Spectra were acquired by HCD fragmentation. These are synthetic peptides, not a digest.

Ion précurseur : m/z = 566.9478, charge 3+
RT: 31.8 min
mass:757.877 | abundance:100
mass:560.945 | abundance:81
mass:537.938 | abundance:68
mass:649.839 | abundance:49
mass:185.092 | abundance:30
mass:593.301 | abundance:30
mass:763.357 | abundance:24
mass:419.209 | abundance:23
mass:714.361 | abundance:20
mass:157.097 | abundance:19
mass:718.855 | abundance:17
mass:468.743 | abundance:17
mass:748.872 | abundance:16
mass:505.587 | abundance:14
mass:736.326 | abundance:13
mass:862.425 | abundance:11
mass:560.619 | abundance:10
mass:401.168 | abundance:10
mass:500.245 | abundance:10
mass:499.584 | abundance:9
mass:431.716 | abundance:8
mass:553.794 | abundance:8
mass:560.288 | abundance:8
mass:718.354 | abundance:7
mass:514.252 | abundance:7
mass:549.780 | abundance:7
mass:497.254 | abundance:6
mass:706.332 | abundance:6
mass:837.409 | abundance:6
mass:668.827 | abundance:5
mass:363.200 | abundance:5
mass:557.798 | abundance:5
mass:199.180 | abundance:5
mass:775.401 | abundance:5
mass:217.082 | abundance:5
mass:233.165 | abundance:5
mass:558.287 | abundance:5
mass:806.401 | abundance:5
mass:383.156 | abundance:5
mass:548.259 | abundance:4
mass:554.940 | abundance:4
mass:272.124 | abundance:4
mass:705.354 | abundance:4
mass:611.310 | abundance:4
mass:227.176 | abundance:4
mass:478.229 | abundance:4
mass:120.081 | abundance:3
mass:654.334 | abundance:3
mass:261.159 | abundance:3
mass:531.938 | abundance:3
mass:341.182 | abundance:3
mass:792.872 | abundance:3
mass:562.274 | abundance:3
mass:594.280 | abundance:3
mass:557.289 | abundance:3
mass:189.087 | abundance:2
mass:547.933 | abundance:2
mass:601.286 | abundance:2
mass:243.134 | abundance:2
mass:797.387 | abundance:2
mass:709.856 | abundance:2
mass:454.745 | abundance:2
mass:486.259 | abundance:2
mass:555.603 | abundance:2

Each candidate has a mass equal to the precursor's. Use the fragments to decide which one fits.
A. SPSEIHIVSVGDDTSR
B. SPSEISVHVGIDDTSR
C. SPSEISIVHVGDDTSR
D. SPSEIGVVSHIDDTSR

It's B: SPSEISVHVGIDDTSR. Looking at matched b and y ions, we get 14 for A, 25 for B, 16 for C and 16 for D.

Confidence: secure
Annotated peaks: a2 = 157.097 | b2 = 185.092 | int(TS) = 189.087 | int(SE) = 217.082 | int(EI) = 243.134 | b3 = 272.124 | y3 = 363.200 | b4-H2O = 383.156 | b4 = 401.168 | b8 2+ = 419.209 | y8 2+ = 431.716 | b9 2+ = 468.743 | y4 = 478.229 | a5 = 486.259 | b10 2+ = 497.254 | y9 2+ = 500.245 | y14 3+ = 505.587 | b5 = 514.252 | y15 3+ = 537.938 | y10 2+ = 549.780 | b11 2+ = 553.794 | precursor-H2O 3+ = 560.945 | y11 2+ = 593.301 | b6 = 601.286 | b12 2+ = 611.310 | y12 2+ = 649.839 | b13 2+ = 668.827 | y13-H2O 2+ = 705.354 | y6 = 706.332 | y13 2+ = 714.361 | y14-H2O 2+ = 748.872 | y14 2+ = 757.877 | y7 = 763.357 | y15-H2O 2+ = 797.387 | y15 2+ = 806.401 | b8 = 837.409 | y8 = 862.425